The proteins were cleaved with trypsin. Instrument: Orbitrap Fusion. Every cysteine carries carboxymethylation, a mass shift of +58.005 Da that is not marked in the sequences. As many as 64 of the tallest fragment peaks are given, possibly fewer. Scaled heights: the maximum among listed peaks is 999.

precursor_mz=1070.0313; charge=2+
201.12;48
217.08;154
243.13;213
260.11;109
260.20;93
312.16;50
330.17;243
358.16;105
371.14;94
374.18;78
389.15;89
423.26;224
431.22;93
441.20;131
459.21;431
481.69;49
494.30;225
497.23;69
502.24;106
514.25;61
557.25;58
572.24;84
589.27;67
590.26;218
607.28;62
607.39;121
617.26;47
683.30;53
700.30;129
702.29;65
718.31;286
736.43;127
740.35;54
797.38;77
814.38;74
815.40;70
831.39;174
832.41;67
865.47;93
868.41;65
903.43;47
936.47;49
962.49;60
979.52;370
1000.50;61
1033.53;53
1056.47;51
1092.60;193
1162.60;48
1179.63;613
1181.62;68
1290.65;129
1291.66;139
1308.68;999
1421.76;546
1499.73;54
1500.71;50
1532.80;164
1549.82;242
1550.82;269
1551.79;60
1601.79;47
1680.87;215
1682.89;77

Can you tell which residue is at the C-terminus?
Lysine [K].

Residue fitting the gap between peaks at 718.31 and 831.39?
The gap equals 113.08 and corresponds to leucine or isoleucine (L/I), which has a residue mass of 113.08.

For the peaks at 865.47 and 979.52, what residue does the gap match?
The separation is 114.05, consistent with asparagine (N) at residue mass 114.04.

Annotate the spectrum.
y2 260.20; y3 423.26; y4 494.30; y5 607.39; y6 736.43; y7 865.47; y8 979.52; y9 1092.60; y10 1179.63; y11 1308.68; y12 1421.76; y13 1549.82; y14 1680.87; b2 217.08; b3 330.17; b4 459.21; b5 590.26; b6 718.31; b7 831.39; y8-NH3 962.49; y10-NH3 1162.60; y11-NH3 1291.66; y13-NH3 1532.80; y14-NH3^2+ 832.41; b3-H2O 312.16; b4-H2O 441.20; b5-H2O 572.24; b6-H2O 700.30; a4 431.22; int. LE 243.13; int. MQ 260.11; int. DLE 358.16; int. EMQ-H2O 371.14; int. LEM 374.18; int. EMQ 389.15; int. LEMQ 502.24; y13 isotope 1550.82

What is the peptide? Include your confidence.
TDLEMQIESLNEELAYLK
Est. probability: 99%

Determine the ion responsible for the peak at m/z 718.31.
Ion: b6. m/z: 718.31. Corresponds to the first 6 residues (TDLEMQ), charge 1+.

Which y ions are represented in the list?
y2, y3, y4, y5, y6, y7, y8, y9, y10, y11, y12, y13 and y14.